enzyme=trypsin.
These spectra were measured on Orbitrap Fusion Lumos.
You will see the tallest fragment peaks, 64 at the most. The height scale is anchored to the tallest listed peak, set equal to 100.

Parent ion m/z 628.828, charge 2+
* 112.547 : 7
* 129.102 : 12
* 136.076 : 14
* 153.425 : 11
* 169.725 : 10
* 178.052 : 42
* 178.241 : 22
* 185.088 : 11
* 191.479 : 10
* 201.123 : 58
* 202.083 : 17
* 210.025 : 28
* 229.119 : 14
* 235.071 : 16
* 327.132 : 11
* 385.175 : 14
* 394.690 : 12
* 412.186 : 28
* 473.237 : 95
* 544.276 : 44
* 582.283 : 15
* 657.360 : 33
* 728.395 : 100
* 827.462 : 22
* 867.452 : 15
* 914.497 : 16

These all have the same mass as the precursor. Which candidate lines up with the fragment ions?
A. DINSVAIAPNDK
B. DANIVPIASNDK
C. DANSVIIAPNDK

Option A. Per candidate, the matched b and y ions number 7 for A, 0 for B and 3 for C.

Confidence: 0.99
Fragment matches:
129.102  y1-H2O
201.123  a2
202.083  internal-NS
229.119  b2
327.132  internal-PND
412.186  b4-H2O
473.237  y4
544.276  y5
657.360  y6
728.395  y7
827.462  y8
914.497  y9